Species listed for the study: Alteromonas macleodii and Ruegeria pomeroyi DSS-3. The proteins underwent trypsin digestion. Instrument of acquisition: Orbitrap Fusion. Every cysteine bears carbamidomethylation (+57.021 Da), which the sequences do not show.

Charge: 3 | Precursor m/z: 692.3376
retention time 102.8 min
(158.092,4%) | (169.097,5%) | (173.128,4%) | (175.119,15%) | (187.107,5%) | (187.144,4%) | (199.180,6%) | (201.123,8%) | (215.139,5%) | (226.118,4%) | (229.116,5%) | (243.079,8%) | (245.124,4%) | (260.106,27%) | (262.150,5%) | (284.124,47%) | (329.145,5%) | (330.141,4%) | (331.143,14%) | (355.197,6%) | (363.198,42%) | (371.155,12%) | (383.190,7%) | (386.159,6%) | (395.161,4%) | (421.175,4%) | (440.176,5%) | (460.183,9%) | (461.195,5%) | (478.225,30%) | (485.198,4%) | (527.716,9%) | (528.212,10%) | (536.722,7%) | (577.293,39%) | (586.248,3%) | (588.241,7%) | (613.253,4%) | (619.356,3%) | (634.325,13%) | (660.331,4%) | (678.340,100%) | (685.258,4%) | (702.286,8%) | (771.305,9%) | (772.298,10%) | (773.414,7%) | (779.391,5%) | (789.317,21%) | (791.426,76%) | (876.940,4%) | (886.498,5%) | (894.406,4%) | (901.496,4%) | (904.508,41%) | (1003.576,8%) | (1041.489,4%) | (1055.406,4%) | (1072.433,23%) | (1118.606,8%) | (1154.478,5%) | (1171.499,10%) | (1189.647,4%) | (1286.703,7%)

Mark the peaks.
y1 +R 175.119; y2 +S 262.150; y3 +T 363.198; y4 +D 478.225; y5 +V 577.293; y6 +T 678.340; y7 +L 791.426; y8 +L 904.508; y9 +V 1003.576; y10 +D 1118.606; y11 +A 1189.647; y12 +P 1286.703; b2 +MQ 260.106; b3 +A 331.143; b4 +E 460.183; b6 +GA 588.241; b7 +N 702.286; b8 +S 789.317; b11 +PAD 1072.433; b12 +V 1171.499; y1-NH3 158.092; y2-NH3 245.124; y4-NH3 461.195; y6-H2O 660.331; y7-H2O 773.414; y8-H2O 886.498; b2-NH3 243.079; b7-NH3 685.258; b8-H2O 771.305; b8-NH3 772.298; b11-NH3 1055.406; b12-NH3 1154.478; internal PA 169.097; internal TV-CO 173.128; internal LT-CO 187.144; internal TV 201.123; internal LT 215.139; internal PAD 284.124; internal QAE 329.145; internal GANS 330.141; internal SPAD 371.155; internal PADV 383.190

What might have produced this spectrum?
* MQAEGANSPADVLLTVDTSR [0.99]

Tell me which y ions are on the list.
y1, y2, y3, y4, y5, y6, y7, y8, y9, y10, y11 and y12.

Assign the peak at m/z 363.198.
The peak at m/z 363.198 belongs to y3, i.e. the last 3 residues (TSR), charge 1+.